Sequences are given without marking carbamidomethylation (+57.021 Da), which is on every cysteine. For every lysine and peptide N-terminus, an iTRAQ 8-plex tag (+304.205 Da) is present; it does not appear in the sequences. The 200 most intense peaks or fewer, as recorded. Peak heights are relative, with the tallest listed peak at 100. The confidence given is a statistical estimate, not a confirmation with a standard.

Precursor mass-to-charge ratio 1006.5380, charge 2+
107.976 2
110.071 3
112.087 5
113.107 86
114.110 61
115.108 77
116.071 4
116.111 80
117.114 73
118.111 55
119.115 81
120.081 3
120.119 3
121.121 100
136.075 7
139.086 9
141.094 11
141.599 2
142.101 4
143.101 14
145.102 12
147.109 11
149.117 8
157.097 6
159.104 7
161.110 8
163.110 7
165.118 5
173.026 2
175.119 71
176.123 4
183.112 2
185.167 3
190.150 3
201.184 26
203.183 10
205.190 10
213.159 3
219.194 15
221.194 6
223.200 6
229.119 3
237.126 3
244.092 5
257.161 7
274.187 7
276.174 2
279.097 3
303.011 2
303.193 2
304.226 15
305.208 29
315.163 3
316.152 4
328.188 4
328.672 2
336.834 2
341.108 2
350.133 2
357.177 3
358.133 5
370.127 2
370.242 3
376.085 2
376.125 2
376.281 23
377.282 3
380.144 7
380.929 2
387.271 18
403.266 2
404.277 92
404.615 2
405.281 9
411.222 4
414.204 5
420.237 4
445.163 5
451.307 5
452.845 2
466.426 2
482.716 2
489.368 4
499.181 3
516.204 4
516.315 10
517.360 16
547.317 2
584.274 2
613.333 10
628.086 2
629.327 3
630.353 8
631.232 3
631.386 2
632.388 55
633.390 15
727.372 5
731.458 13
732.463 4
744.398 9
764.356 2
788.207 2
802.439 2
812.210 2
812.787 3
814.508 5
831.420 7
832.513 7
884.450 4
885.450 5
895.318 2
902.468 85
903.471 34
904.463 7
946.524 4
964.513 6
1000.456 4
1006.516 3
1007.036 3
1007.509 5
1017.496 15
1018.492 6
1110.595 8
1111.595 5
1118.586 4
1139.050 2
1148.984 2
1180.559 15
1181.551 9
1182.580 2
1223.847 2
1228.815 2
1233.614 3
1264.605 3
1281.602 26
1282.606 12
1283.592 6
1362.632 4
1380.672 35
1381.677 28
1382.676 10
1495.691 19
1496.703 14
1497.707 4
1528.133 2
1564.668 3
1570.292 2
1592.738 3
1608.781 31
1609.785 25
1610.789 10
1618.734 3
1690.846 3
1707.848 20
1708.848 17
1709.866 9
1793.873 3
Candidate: VLDVTYN[Deamidated]ASNNELVR (confidence 99%)
PTMs: deamidation on N7
Chemical formula: C80[13C]7H142N23[15N]O30
Theoretical neutral mass: 2011.0529 Da
Precursor error: +4.3 ppm
Explained intensity: 76%
Bond coverage: 14 of 14
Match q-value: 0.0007
Observed mass: 2011.061 Da
Identified fragments: 175.119 is y1; 274.187 is y2; 387.271 is y3; 516.315 is y4; 630.353 is y5; 744.398 is y6; 831.420 is y7; 902.468 is y8; 1017.496 is y9; 1180.559 is y10; 1281.602 is y11; 1380.672 is y12; 1495.691 is y13; 1608.781 is y14; 404.277 is b1; 517.360 is b2; 632.388 is b3; 731.458 is b4; 832.513 is b5; 1110.595 is b7; 257.161 is y2-17; 370.242 is y3-17; 613.333 is y5-17; 727.372 is y6-17; 884.450 is y8-18; 885.450 is y8-17; 1000.456 is y9-17; 814.508 is b5-18; 376.281 is a1; 489.368 is a2; 213.159 is internal-LV; 229.119 is internal-LD; 244.092 is internal-NE; 279.097 is internal-YN[Deamidated]; 316.152 is internal-DVT; 328.188 is internal-LDV; 350.133 is internal-YN[Deamidated]A; 357.177 is internal-NEL; 358.133 is internal-NNE; 380.144 is internal-TYN[Deamidated]; 445.163 is internal-SNNE; 112.087 is imm R-17; 136.075 is imm Y; 113.107 is reporter ion; 114.110 is reporter ion; 115.108 is reporter ion; 116.111 is reporter ion; 117.114 is reporter ion; 118.111 is reporter ion; 119.115 is reporter ion; 120.119 is reporter ion; 121.121 is reporter ion; 176.123 is y1 M+1; 377.282 is a1 M+1; 405.281 is b1 M+1; 633.390 is b3 M+1; 732.463 is b4 M+1; 903.471 is y8 M+1; 1018.492 is y9 M+1; 1111.595 is b7 M+1; 1282.606 is y11 M+1; 1381.677 is y12 M+1; 1382.676 is y12 M+2; 1496.703 is y13 M+1; 1497.707 is y13 M+2; 1609.785 is y14 M+1; 1610.789 is y14 M+2

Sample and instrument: Organism of origin: Phaeodactylum tricornutum. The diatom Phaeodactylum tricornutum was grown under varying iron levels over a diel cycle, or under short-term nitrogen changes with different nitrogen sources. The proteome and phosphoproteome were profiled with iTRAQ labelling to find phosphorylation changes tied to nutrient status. Recorded for this sample: material: cells. Proteins were digested with trypsin. Analysis was carried out on LTQ Orbitrap Velos.